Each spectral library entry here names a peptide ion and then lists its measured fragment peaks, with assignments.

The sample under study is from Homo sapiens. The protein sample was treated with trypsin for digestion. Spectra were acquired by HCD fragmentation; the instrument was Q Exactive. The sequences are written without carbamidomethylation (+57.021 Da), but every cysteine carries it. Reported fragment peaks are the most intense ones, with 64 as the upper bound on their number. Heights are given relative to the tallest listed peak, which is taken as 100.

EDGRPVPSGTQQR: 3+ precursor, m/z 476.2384
129.102 | 16; 145.097 | 20; 147.113 | 8; 155.082 | 9; 169.134 | 38
171.149 | 13; 173.092 | 22; 173.128 | 13; 175.119 | 26 <y1>; 181.061 | 7
199.071 | 8; 199.144 | 6; 201.124 | 7; 214.016 | 8; 220.598 | 7 <b4-H2O^2>
227.066 | 8 <b2-H2O>; 244.166 | 7; 254.149 | 24; 269.124 | 6 <b5-H2O^2>; 272.172 | 44
281.102 | 100; 286.152 | 8 <y2-NH3>; 303.177 | 8 <y2>; 304.661 | 21; 317.079 | 81
319.076 | 73; 347.211 | 24; 363.188 | 9; 382.256 | 19; 383.202 | 14
387.198 | 15 <y7^2>; 410.255 | 7; 414.207 | 7 <y3-NH3>; 427.227 | 27; 431.236 | 17 <y3>
436.232 | 15; 440.188 | 93 <b4-H2O>; 442.278 | 10; 450.219 | 22; 458.195 | 9 <b4>
532.286 | 10 <y4>; 537.242 | 9 <b5-H2O>; 559.283 | 7; 561.248 | 8; 579.262 | 38
582.281 | 36; 589.305 | 37 <y5>; 591.824 | 9 <y11^2>; 592.323 | 10 <y11^2 isotope>; 608.315 | 38
626.325 | 21 <a6>; 628.340 | 15; 636.310 | 46 <b6-H2O>; 640.320 | 6; 649.334 | 9 <y12^2>
654.320 | 22 <b6>; 658.328 | 13 <y6-H2O>; 659.318 | 8; 676.337 | 59 <y6>; 678.331 | 63
686.320 | 15; 755.380 | 19 <y7-H2O>; 773.389 | 42 <y7>; 777.398 | 38
Confidence in the match: secure

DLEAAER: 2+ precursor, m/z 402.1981
138.092 | 2; 141.102 | 4; 155.082 | 2; 156.102 | 4; 158.092 | 3 <y1-NH3>
173.092 | 2 <EA-CO internal>; 175.119 | 17 <y1>; 183.076 | 1 <EA-H2O internal>; 183.113 | 7; 184.097 | 2
201.087 | 5 <EA internal>; 201.123 | 100 <a2>; 215.139 | 1 <LE-CO internal>; 226.119 | 2; 229.118 | 14 <b2>
243.133 | 1 <LE internal>; 254.114 | 1 <EAA-H2O internal>; 269.125 | 3; 272.124 | 2 <EAA internal>; 286.151 | 1 <y2-H2O>
287.135 | 4 <y2-NH3>; 304.161 | 4 <y2>; 340.161 | 2; 358.168 | 5; 375.198 | 12 <y3>
429.207 | 2 <y4-NH3>; 446.236 | 40 <y4>; 557.268 | 13 <y5-H2O>; 575.278 | 67 <y5>; 698.346 | 2
Confidence in the match: secure